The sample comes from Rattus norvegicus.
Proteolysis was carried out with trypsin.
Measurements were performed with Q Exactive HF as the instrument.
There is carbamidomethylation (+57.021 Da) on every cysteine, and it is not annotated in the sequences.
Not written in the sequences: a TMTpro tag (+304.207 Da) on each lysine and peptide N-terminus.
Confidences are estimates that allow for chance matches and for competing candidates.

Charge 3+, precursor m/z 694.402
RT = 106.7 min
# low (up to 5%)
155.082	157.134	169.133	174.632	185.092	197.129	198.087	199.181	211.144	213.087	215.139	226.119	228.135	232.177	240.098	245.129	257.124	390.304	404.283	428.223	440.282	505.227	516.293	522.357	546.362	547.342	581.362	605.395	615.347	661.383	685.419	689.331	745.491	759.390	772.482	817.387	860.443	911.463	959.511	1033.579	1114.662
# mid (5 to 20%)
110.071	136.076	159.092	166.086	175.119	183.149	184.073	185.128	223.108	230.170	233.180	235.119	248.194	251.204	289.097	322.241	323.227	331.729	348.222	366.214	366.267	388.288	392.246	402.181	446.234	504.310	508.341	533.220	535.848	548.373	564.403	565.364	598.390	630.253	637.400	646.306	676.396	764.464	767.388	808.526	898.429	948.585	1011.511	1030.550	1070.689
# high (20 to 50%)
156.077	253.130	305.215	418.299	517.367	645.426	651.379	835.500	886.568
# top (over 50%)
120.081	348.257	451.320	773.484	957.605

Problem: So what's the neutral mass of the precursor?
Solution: 2080.184 Da, i.e. (m/z − 1.00728) × 3.

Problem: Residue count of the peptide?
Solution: The peptide has 16 residues.

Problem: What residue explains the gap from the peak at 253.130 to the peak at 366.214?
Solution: The separation is 113.084, consistent with leucine or isoleucine (L/I) at residue mass 113.084.

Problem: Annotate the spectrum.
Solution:
* 156.077 = y1 +H
* 253.130 = y2 +P
* 366.214 = y3 +L
* 767.388 = y7
* 898.429 = y8 +M
* 1011.511 = y9 +L
* 418.299 = b1 +I
* 517.367 = b2 +V
* 645.426 = b3 +Q
* 773.484 = b4 +Q
* 886.568 = b5 +I
* 957.605 = b6 +A
* 1070.689 = b7 +I
* 235.119 = y2-H2O
* 390.304 = a1
* 745.491 = a4
* 289.097 = internal-GCA
* 402.181 = internal-GCAI
* 110.071 = immonium H
* 305.215 = cleaved tag

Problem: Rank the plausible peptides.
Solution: IVQQIAILMGCAILPH
Match probability: 0.99